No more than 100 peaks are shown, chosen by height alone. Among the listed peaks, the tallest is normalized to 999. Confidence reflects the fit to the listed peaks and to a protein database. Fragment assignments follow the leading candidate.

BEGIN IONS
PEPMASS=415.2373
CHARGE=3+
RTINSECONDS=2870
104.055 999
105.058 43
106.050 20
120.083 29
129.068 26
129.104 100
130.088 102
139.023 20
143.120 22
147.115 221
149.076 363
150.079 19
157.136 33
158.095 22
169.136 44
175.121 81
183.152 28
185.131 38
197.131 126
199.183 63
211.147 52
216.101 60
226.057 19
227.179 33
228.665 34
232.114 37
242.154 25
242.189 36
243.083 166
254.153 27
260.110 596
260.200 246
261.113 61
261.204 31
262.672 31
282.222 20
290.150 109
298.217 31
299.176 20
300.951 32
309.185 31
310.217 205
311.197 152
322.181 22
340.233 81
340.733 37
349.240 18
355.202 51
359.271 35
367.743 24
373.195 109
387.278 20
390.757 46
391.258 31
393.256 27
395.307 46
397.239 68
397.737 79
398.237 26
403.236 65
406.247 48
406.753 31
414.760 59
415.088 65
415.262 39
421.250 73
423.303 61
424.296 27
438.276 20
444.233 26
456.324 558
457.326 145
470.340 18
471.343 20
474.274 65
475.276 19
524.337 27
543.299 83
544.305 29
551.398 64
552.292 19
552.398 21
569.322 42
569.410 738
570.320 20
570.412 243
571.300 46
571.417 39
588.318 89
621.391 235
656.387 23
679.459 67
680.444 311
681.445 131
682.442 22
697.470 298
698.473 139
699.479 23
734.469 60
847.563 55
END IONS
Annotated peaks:
175.121	y1
290.150	y2
403.236	y3
474.274	y4
588.318	y5
158.095	b2²⁺
444.233	b3
543.299	b4
656.387	b5
475.276	y4 13C
544.305	b4 13C
First choice: KWEVLNAIDR [probable, 90%]
Chemical formula: C56H90N16O16 | Calculated mass: 1242.6721 Da | Error: +14.4 ppm | Bonds covered: 8 of 9 | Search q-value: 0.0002 | Protein: TIGR01212 family radical SAM protein (RAK27_15315, A0AAW9K720) | Position in protein: 291-300 | Species: Carnobacterium maltaromaticum | Observed mass: 1242.690 Da | Order not fixed by the main ion series: K1-W2
Likely co-fragmented peptide: MQLPVIK, charge 2, m/z 414.76; its peaks: y1 147.115, b2 260.110, y2 260.200, y3 359.271, b3 373.195, y4 456.324, b5 569.322, y5 569.410, y6 697.470

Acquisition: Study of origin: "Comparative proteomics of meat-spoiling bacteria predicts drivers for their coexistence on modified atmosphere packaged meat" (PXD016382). Sample conditions: material: bacterial cells; medium: meat simulation medium; time: exponential growth phase. Peptides were generated by digestion with trypsin. Peptides were fragmented with HCD and the spectra were recorded on Q Exactive HF-X.